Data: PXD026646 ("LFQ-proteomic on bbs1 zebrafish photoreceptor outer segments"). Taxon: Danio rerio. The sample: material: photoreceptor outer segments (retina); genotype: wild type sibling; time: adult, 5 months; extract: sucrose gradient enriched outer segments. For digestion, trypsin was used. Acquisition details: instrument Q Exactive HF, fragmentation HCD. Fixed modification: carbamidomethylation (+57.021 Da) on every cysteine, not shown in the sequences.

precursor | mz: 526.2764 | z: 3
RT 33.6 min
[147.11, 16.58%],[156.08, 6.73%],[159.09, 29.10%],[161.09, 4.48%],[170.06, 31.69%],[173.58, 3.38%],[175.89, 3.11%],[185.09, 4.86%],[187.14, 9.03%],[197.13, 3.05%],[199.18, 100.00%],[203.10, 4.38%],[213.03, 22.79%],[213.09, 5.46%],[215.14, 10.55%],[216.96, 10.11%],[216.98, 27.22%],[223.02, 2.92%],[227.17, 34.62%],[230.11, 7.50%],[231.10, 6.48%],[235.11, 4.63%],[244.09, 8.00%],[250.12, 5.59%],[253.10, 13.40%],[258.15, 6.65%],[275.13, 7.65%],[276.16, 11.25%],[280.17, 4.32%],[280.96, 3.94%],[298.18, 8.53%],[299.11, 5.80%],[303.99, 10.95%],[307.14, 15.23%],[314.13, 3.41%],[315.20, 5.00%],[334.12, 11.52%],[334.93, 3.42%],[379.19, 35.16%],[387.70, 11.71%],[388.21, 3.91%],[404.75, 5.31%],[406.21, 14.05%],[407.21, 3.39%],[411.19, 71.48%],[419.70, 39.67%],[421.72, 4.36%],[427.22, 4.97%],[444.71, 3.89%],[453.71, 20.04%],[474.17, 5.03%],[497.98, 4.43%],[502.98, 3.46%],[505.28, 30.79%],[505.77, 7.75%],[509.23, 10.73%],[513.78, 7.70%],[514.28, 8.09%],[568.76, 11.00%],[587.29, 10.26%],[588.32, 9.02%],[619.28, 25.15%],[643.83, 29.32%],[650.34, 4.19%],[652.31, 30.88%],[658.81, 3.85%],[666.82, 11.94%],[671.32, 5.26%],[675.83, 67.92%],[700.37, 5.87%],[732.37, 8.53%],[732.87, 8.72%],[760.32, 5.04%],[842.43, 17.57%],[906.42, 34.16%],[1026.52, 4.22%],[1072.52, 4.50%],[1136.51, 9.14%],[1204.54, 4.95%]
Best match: IILTTEPM(+15.99)KEEEK (99%)
Mods: oxidation on M8; Elemental formula: C68H117N15O25S; Theoretical neutral mass: 1575.8066 Da; Matched intensity: 44%; Source protein: Synaptic vesicle membrane protein VAT-1 homolog (vat1, Q8JFV8); Location: 405-417; Measured neutral mass: 1575.807 Da
Matched peaks: y1 147.11, a2 199.18, y3^2+ 203.10, b2 227.17, y2-H2O 258.15, y2 276.16, y7-CH4SO^2+ 421.72, y7-H2O^2+ 444.71, y7^2+ 453.71, y8-H2O^2+ 509.23, b9-NH3^2+ 513.78, b9-NH3^2+ M+1 514.28, y9^2+ 568.76, y10-CH4SO^2+ 587.29, y10^2+ 619.28, y11-CH4SO^2+ 643.83, y11-H2O^2+ 666.82, y11^2+ 675.83, y12-CH4SO^2+ 700.37, y12^2+ 732.37, y12^2+ M+1 732.87, int PM(+15.99)KEEE 760.32, y7-CH4SO 842.43, y7 906.42, y9 1136.51